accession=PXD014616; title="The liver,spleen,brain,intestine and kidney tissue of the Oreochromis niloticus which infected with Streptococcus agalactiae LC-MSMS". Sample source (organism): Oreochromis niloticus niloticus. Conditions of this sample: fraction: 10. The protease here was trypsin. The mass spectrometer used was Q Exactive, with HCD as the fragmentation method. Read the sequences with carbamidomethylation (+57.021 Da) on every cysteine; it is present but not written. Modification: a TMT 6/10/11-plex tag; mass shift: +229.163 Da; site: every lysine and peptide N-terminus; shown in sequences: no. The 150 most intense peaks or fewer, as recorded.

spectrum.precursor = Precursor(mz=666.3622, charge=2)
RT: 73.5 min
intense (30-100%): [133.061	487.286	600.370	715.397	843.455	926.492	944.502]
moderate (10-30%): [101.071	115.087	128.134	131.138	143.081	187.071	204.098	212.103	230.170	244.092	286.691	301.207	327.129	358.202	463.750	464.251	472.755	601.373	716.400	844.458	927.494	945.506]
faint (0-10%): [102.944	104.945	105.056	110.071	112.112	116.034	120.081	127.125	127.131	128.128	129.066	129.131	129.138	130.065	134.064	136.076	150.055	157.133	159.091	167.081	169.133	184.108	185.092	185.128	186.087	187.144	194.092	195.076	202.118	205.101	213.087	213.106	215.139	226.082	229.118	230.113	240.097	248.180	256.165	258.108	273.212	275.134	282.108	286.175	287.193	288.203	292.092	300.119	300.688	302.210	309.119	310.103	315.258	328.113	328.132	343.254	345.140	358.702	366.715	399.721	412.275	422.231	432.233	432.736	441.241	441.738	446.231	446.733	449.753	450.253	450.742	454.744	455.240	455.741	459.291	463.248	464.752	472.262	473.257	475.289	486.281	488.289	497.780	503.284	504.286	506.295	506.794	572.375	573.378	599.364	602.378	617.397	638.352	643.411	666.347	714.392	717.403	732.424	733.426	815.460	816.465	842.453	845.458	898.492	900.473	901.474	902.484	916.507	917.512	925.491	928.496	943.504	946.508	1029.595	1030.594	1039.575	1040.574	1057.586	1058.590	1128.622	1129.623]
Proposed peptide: AWIDQTIAAN
Confidence: 0.99
Error: +1.1 ppm
Explained intensity: 76%
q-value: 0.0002
Source protein: chymotrypsin (CTRB2, I3J5D5)
Residues: 307-316
Taxon: Oreochromis niloticus
Observed mass: 1330.710 Da
Peak identities: 133.061 (y1 +N), 204.098 (y2 +A), 275.134 (y3 +A), 301.207 (b1 +A), 487.286 (b2 +W), 600.370 (b3 +I), 715.397 (b4 +D), 843.455 (b5 +Q), 944.502 (b6 +T), 1057.586 (b7 +I), 1128.622 (b8 +A), 116.034 (y1-NH3), 186.087 (y2-H2O), 187.071 (y2-NH3), 258.108 (y3-NH3), 926.492 (b6-H2O), 1039.575 (b7-H2O), 273.212 (a1), 459.291 (a2), 572.375 (a3), 815.460 (a5), 916.507 (a6), 1029.595 (a7), 115.087 (internal-AA-CO), 143.081 (internal-AA), 157.133 (internal-IA-CO), 185.128 (internal-IA), 187.144 (internal-TI-CO), 202.118 (internal-QT-CO), 212.103 (internal-QT-H2O), 215.139 (internal-TI), 229.118 (internal-ID), 230.113 (internal-QT), 244.092 (internal-DQ), 256.165 (internal-IAA), 286.175 (internal-TIA), 327.129 (internal-DQT-H2O), 345.140 (internal-DQT), 101.071 (imm. Q), 159.091 (imm. W), 230.170 (cleaved tag), 127.125 (reporter ion), 127.131 (reporter ion), 128.128 (reporter ion), 128.134 (reporter ion), 129.131 (reporter ion), 129.138 (reporter ion), 131.138 (reporter ion), 134.064 (y1 iso1), 205.101 (y2 iso1), 213.106 (internal-QT-H2O iso1), 302.210 (b1 iso1), 328.132 (internal-DQT-H2O iso1), 488.289 (b2 iso1), 573.378 (a3 iso1), 601.373 (b3 iso1), 602.378 (b3 iso2), 716.400 (b4 iso1), 717.403 (b4 iso2), 816.465 (a5 iso1), 844.458 (b5 iso1), 845.458 (b5 iso2), 917.512 (a6 iso1), 927.494 (b6-H2O iso1), 928.496 (b6-H2O iso2), 945.506 (b6 iso1), 946.508 (b6 iso2), 1030.594 (a7 iso1), 1040.574 (b7-H2O iso1), 1058.590 (b7 iso1), 1129.623 (b8 iso1)